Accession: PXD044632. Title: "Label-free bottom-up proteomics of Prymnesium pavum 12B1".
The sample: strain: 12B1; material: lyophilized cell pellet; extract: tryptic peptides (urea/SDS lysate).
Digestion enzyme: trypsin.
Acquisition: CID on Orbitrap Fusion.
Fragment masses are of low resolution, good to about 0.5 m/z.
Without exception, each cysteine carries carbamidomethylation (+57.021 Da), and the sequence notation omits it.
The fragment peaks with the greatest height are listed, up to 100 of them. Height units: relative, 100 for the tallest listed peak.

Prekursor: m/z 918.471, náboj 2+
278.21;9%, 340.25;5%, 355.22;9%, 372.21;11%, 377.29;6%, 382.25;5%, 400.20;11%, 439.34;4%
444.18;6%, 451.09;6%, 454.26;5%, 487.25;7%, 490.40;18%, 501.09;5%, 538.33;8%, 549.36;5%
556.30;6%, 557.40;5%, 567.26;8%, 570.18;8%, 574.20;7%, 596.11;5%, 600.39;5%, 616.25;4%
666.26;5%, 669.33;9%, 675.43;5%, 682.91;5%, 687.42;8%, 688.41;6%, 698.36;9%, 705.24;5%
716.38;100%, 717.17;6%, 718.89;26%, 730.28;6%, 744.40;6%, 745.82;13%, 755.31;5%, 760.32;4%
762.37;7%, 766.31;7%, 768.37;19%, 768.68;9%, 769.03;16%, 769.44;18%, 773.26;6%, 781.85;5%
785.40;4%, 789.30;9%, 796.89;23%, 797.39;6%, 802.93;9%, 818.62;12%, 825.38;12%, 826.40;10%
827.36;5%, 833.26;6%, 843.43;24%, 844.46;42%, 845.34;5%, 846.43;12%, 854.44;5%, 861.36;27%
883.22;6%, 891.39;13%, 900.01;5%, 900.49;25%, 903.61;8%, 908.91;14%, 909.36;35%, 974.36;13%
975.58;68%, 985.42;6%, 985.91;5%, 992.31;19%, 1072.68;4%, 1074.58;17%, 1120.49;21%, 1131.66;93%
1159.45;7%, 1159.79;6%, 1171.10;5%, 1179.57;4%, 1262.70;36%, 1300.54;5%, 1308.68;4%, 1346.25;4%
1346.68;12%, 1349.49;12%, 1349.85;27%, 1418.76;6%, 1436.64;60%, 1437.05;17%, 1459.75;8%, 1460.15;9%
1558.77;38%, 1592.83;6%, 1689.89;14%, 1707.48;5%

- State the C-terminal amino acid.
  Lysine, symbol K.

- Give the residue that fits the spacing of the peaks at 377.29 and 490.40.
  Observed 113.11, residue mass 113.08, matched to leucine or isoleucine (L/I).

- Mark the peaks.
  y2 (278.21); y3 (377.29); y4 (490.40); y6 (716.38); y7 (844.46); y8 (975.58); y9 (1074.58); y10 (1131.66); y11 (1262.70); y12 (1349.85); y12++ (675.43); y13 (1436.64); y13++ (718.89); y14++ (768.37); y15 (1592.83); y15++ (796.89); y16++ (846.43); b5 (400.20); b6 (487.25); b7 (574.20); b8 (705.24); b9 (762.37); b10 (861.36); b11 (992.31); b12 (1120.49); b14 (1346.68); b15 (1459.75); b16 (1558.77); b17 (1689.89); y6-H2O (698.36); y13-H2O (1418.76); b5-H2O (382.25); b7-H2O (556.30); b8-H2O (687.42); b9-H2O (744.40); b10-H2O (843.43); b11-H2O (974.36); a5 (372.21); precursor-H2O++ (909.36); y7 iso1 (845.34)

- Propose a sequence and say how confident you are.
  1. SGVGVSSMGVMKPELVMK 99%

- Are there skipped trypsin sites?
  No.